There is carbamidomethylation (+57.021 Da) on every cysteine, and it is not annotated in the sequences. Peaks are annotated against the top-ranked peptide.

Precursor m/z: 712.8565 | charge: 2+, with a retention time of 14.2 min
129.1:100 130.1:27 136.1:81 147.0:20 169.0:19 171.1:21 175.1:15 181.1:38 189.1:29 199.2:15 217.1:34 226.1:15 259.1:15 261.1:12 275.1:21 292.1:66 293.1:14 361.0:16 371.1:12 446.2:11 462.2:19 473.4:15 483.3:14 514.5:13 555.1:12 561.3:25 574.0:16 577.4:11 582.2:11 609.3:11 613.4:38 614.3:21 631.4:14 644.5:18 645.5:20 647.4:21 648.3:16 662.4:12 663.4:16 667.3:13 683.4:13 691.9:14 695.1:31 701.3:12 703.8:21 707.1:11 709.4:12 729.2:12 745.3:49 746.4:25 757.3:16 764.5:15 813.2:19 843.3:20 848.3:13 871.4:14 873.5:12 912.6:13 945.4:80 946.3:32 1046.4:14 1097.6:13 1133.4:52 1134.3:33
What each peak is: 147.0: y1+ +K; 261.1: y2+ +N; 561.3: y6+; 848.3: y9+ +SSI; 945.4: y10+ +P; 473.4: y10++; 1046.4: y11+ +T; 1133.4: y12+ +S; 631.4: y13++ +Q; 292.1: b2+ +YQ; 577.4: b5+ +STP; 129.1: y1-H2O+; 275.1: b2-NH3+; 361.0: b3-H2O+; 462.2: b4-H2O+; 703.8: precursor-H2O++; 946.3: y10+ M+1; 1134.3: y12+ M+1
Plausible peptides:
1) YQSTPSSIASAANK - firm
Modifications: none
Monoisotopic mass: 1423.6943 Da
Error: +2.9 ppm
Bonds covered: 8 of 13
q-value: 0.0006
Precursor neutral mass: 1423.698 Da

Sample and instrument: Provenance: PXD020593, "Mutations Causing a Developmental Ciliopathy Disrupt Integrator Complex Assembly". Species in the dataset: Drosophila melanogaster and Homo sapiens. Proteolysis: trypsin. Source instrument: Orbitrap Fusion. Expect fragment mass errors of up to 0.5 m/z.